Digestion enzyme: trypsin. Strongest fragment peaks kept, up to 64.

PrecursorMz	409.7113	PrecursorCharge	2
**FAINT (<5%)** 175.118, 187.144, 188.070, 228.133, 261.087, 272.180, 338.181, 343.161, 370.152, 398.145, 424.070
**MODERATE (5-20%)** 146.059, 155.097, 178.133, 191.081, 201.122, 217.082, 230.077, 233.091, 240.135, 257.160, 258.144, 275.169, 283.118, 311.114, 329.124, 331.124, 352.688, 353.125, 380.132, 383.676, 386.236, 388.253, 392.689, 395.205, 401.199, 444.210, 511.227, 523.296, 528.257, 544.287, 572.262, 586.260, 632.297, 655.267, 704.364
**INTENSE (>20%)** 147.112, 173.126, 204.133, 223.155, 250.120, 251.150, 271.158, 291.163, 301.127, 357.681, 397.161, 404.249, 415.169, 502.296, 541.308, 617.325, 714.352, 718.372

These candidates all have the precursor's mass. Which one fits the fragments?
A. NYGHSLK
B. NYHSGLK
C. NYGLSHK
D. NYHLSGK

Option D. Matched b and y ion counts: 5 for A, 7 for B, 5 for C and 10 for D.

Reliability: 99%
Annotated peaks:
m/z 250.120: a2
m/z 541.308: y5
m/z 404.249: y4
m/z 291.163: y3
m/z 251.150: internal-HL
m/z 415.169: b3
m/z 173.126: internal-LS-CO
m/z 271.158: y5^2
m/z 147.112: y1
m/z 301.127: internal-YH
m/z 204.133: y2
m/z 223.155: internal-HL-CO
m/z 397.161: b3-H2O
m/z 258.144: internal-LSG
m/z 352.688: y6^2
m/z 511.227: b4-NH3
m/z 201.122: internal-LS
m/z 704.364: y6
m/z 401.199: precursor-NH3^2
m/z 395.205: internal-HLSG
m/z 523.296: y5-H2O
m/z 386.236: y4-H2O
m/z 528.257: b4
m/z 240.135: internal-LSG-H2O
m/z 338.181: internal-HLS
m/z 398.145: b3-NH3
m/z 261.087: b2-NH3